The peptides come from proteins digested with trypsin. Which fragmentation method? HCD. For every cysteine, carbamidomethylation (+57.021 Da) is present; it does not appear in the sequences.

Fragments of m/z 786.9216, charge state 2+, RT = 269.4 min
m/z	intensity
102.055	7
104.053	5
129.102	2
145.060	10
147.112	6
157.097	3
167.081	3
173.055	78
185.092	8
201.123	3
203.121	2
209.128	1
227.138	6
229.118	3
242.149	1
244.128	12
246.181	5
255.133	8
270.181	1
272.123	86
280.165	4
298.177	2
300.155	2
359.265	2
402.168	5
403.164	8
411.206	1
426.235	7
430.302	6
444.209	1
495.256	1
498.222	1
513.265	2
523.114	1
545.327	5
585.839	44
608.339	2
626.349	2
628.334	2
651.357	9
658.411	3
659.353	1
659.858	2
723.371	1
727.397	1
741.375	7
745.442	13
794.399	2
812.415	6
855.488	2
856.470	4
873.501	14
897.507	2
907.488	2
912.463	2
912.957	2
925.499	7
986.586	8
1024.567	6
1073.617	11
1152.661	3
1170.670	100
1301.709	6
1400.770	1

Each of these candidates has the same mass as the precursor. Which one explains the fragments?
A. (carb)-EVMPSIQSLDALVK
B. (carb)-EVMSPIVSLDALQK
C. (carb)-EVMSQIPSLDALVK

A - (carb)-EVMPSIQSLDALVK. For the b and y ions, the match counts are 18 for A, 11 for B and 15 for C.

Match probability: 99%
Fragment annotation:
1170.670,y11
272.123,b2
173.055,b1
585.839,y11^2
873.501,y8
745.442,y7
244.128,a2
1073.617,y10
145.060,a1
651.357,y12^2
185.092,PS internal
986.586,y9
403.164,b3
102.055,E immonium
426.235,PSIQ internal
430.302,y4
147.112,y1
1301.709,y12
246.181,y2
104.053,M immonium
545.327,y5
280.165,PSI-H2O internal
856.470,y8-NH3
658.411,y6
201.123,SI internal
229.118,LD internal
157.097,PS-CO internal
1152.661,y11-H2O
167.081,PS-H2O internal
298.177,PSI internal
129.102,y1-H2O
513.265,PSIQS internal
359.265,y3
626.349,PSIQSL internal
855.488,y8-H2O
300.155,LDA internal
1400.770,y13
242.149,IQ internal
444.209,QSLD internal